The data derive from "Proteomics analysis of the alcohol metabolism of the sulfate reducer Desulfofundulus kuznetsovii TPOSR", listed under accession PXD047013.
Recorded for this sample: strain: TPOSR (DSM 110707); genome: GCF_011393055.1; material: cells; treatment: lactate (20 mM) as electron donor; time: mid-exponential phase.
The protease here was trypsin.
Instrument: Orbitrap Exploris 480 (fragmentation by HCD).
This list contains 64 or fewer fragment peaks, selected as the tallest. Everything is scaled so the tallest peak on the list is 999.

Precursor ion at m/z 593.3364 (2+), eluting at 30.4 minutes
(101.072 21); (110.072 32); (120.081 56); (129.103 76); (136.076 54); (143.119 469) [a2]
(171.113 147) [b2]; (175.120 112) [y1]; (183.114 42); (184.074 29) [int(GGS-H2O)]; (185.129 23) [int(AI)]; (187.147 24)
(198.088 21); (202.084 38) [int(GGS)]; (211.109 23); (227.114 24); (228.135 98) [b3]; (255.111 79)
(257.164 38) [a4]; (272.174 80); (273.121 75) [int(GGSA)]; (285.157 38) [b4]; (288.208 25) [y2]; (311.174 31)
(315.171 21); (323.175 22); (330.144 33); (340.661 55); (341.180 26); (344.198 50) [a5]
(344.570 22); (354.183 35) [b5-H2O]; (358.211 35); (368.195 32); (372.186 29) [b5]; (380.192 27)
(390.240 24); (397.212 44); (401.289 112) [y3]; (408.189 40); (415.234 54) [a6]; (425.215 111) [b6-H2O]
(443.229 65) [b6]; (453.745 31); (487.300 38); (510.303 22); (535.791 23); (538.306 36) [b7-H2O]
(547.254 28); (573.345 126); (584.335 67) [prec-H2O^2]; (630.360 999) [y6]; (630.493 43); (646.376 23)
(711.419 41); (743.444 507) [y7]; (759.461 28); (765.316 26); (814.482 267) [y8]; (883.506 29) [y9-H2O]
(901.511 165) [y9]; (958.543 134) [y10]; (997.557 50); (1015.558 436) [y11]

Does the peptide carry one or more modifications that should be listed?
No reportable modification.

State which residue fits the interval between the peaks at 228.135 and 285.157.
Delta = 57.022; match: glycine (G) (residue mass 57.021).

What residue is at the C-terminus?
Arginine, R.

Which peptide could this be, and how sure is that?
GLGGSAIGGDLLR
Match probability: 0.99
Runners-up: none close